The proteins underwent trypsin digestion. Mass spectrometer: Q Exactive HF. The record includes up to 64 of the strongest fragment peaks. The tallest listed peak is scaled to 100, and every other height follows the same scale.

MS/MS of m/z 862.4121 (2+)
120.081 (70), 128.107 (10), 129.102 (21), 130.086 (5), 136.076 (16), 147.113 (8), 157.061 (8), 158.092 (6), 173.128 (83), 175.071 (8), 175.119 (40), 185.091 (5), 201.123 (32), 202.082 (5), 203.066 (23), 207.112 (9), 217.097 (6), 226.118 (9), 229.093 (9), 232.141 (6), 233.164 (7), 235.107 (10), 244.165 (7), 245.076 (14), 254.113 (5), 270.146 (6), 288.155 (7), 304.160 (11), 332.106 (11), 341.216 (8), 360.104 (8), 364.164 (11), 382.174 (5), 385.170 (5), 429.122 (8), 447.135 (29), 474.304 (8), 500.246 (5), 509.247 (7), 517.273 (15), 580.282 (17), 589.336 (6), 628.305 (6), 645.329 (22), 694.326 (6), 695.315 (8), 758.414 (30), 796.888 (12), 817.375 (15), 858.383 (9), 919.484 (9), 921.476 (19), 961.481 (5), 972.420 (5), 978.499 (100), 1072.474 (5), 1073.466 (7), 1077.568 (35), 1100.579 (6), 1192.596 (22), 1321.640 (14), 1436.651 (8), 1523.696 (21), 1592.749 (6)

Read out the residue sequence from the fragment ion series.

From precursor m/z 862.4121 and charge 2+, the neutral mass comes to 1722.810 Da.

y ladder (C-terminus first), start = water + proton (19.018):
y1 175.119: +156.101 = R
y2 304.160: +129.041 = E
y4 517.273: +213.113 = a gap (could be G + R, or N + V, in either order)
y5 645.329: +128.056 = Q
y6 758.414: +113.085 = L/I
y7 921.476: +163.062 = Y
y8 978.499: +57.023 = G
y9 1077.568: +99.069 = V
y10 1192.596: +115.028 = D
y11 1321.640: +129.044 = E
y12 1436.651: +115.011 = D
y13 1523.696: +87.045 = S
The gap from the last y ion to the whole peptide (MH+) is 200.12, which corresponds to a gap (could be L/I + S, or T + V, in either order)

b series, N-terminal residue first, counted from a proton (1.007):
b2 201.123: +200.116 = a gap (could be L/I + S, or T + V, in either order)
b3 288.155: +87.032 = S

Combined: [200.116]SDEDVGYLQ[213.113]ER. These steps give only the mass of each gap. Any L could be I.

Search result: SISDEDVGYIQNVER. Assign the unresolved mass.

200.116 Da is SI, whose residues add up to 200.116.
213.113 Da is NV, whose residues add up to 213.111.
Whole peptide: calculated 1722.806 Da, measured 1722.810.

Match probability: 0.99
Assignments: 978.499: y8, 173.128: a2, 175.119: y1, 1077.568: y9, 201.123: b2, 758.414: y6, 447.135: internal SDED, 203.066: internal SD, 645.329: y5, 1192.596: y10, 1523.696: y13, 921.476: y7, 136.076: imm. Y, 517.273: y4, 1321.640: y11, 245.076: internal DE, 332.106: internal SDE, 304.160: y2, 1436.651: y12, 360.104: internal DED, 175.071: internal SD-CO, 288.155: b3, 158.092: y1-NH3, 628.305: y5-NH3, 270.146: b3-H2O, 961.481: y8-NH3, 385.170: b4-H2O, 500.246: y4-NH3
Likely co-fragmented peptide: FSFINNVNKDNAM(ox)TNYNAYNGR (3+, m/z 861.73): 232.141: y2, 235.107: b2, 382.174: b3, 509.247: y4, 580.282: y5, 694.326: y6, 1072.474: y9